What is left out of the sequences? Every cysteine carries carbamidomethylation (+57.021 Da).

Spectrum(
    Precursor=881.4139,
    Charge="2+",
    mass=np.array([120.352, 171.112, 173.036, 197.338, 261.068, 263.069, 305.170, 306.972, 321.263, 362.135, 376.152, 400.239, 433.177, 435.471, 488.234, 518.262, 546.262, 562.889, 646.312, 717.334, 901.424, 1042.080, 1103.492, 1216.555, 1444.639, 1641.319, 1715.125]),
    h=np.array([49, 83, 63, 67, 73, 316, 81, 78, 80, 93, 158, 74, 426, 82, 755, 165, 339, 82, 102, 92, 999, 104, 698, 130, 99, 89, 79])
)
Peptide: AVM(ox)DLISDPSAGTPEDK [0.99]
Elemental formula: C73H120N18O30S
Error: -0.3 ppm
Share of listed intensity explained: 80%
Bonds covered: 8 of 16
Observed mass: 1760.813 Da
Annotation: 171.112 b2; 263.069 M(ox)D internal; 362.135 VM(ox)D internal; 376.152 M(ox)DL internal; 433.177 b4; 488.234 y4; 518.262 a5; 546.262 b5; 646.312 y6; 717.334 y7; 901.424 y9; 1103.492 y11; 1216.555 y12

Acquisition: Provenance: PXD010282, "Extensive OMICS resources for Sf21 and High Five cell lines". Species listed for the study: Spodoptera frugiperda and Trichoplusia ni. Experimental condition: strain: High Five; material: cells; extract: tryptic peptides, high pH reversed-phase prefractionated; method: MaxQuant Andromeda peak list, HCD FTMS. The digestion used trypsin. Note that fragments of known charge are reported as if singly charged.